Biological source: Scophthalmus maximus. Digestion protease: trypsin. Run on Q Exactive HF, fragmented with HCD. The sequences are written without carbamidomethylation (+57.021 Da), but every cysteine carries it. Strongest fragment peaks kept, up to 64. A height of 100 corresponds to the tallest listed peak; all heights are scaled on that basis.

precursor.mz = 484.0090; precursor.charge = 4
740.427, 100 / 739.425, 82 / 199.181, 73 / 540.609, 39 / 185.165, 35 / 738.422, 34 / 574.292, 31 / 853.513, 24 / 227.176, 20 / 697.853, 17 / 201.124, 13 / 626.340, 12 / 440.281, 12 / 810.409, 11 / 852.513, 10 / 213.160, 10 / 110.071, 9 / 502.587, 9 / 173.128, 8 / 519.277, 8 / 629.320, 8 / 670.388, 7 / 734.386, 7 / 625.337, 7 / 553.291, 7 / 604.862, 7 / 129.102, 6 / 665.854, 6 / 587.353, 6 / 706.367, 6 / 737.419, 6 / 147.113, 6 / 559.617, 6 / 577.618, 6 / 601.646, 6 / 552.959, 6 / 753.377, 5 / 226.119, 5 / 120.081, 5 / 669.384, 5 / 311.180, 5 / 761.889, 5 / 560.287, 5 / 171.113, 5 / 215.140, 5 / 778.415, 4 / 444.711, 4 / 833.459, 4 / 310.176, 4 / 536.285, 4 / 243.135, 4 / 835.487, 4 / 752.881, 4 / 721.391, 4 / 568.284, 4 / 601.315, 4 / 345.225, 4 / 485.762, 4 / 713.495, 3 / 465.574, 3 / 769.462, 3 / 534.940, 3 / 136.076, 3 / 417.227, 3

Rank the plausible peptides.
IVTPQHWTHVM[Oxidation]ELLGR, 99%

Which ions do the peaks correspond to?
{"345.225": "y3", "587.353": "y5", "734.386": "y6", "833.459": "y7", "417.227": "y7^2+", "485.762": "y8^2+", "536.285": "y9^2+", "629.320": "y10^2+", "697.853": "y11^2+", "465.574": "y11^3+", "761.889": "y12^2+", "810.409": "y13^2+", "540.609": "y13^3+", "574.292": "y14^3+", "213.160": "b2", "670.388": "y6-CH4SO", "769.462": "y7-CH4SO", "665.854": "y11-CH4SO^2+", "752.881": "y12-H2O^2+", "753.377": "y12-NH3^2+", "778.415": "y13-CH4SO^2+", "185.165": "a2", "110.071": "imm(H)"}

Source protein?
Aldehyde dehydrogenase (aldh3b1, A0A8D3E7V0), residues 308 to 323; number of other genes with the same peptide: 1.